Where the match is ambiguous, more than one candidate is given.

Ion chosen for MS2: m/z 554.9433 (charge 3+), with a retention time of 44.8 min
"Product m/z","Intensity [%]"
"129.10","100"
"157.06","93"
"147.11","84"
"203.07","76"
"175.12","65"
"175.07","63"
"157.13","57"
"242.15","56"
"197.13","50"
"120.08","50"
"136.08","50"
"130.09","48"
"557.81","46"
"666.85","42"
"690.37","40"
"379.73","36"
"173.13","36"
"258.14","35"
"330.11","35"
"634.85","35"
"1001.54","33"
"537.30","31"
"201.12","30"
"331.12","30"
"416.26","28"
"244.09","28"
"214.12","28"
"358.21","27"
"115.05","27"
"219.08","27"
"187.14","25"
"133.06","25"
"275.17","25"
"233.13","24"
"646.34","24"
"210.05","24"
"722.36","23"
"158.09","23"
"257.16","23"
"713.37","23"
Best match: SDQAM[+15.9949]LQDDRVIQK
Estimated probability: 99%
Calculated monoisotopic mass: 1661.8043 Da; Explained intensity: 43%; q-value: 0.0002; From protein: Myosin-11 (nmy-1, Q20641); Protein positions: 374-387; Species: Caenorhabditis elegans; Observed mass: 1661.808 Da; Order not shown by the fragments: S1-D2, A4-M5, Q7-D8, D9-I12
Explained peaks:
129.10 → y1-H2O
147.11 → y1
203.07 → b2
175.07 → a2
130.09 → y1-NH3
557.81 → y9²⁺
666.85 → y11²⁺
379.73 → y6²⁺
258.14 → y2-NH3
634.85 → y11-CH4SO²⁺
1001.54 → y8
331.12 → b3
275.17 → y2
722.36 → y12-NH3²⁺
257.16 → y2-H2O

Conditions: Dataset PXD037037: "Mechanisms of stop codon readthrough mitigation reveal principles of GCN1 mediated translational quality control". The study covers Caenorhabditis elegans and Homo sapiens. Peptides were generated by digestion with trypsin. The measurements used Q Exactive HF as the mass spectrometer and HCD for fragmentation.